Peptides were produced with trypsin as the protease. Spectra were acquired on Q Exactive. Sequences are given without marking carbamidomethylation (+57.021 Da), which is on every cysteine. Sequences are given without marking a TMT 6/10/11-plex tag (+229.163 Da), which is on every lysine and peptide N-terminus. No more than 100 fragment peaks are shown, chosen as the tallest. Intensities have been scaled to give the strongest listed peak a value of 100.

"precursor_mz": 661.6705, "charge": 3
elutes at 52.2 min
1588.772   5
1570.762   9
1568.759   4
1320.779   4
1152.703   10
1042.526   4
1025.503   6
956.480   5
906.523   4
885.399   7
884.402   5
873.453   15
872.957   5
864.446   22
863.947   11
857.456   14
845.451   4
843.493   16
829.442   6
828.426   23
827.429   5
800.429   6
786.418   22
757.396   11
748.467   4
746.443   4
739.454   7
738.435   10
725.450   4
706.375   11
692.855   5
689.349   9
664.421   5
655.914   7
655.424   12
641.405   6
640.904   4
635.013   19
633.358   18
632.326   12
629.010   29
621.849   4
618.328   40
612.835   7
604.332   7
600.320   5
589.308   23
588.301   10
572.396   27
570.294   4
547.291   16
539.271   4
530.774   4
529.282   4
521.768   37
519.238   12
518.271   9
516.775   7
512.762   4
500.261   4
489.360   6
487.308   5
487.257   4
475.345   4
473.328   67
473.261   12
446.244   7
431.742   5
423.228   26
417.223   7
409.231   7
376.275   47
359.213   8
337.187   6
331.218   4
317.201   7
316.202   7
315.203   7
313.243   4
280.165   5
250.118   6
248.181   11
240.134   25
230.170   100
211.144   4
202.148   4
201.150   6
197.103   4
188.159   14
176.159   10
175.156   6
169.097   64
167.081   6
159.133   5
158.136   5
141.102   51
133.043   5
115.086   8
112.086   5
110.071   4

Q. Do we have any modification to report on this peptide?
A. Yes, this peptide has phosphorylation on S7.

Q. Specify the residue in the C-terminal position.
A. Residue: lysine (K).

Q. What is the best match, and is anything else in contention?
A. ECLGRQS(ph)PLCPK
Confidence: very high, 99%
Other contenders: nothing close

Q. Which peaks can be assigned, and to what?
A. y1 (376.275); y2 (473.328); y3 (633.358); y4 (746.443); y5 (843.493); b1 (359.213); b2 (519.238); b3 (632.326); b4 (689.349); b5 (845.451); b5^2 (423.228); b6^2 (487.257); b5-NH3 (828.426); b6-NH3 (956.480); b7-H3PO4 (1042.526); b7-H3PO4^2 (521.768); b8-H3PO4^2 (570.294); a1 (331.218); a3 (604.332); p-H3PO4^3 (629.010); immonium R-NH3 (112.086); immonium C(cam) (133.043); intact tag (230.170)

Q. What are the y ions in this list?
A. y1, y2, y3, y4 and y5.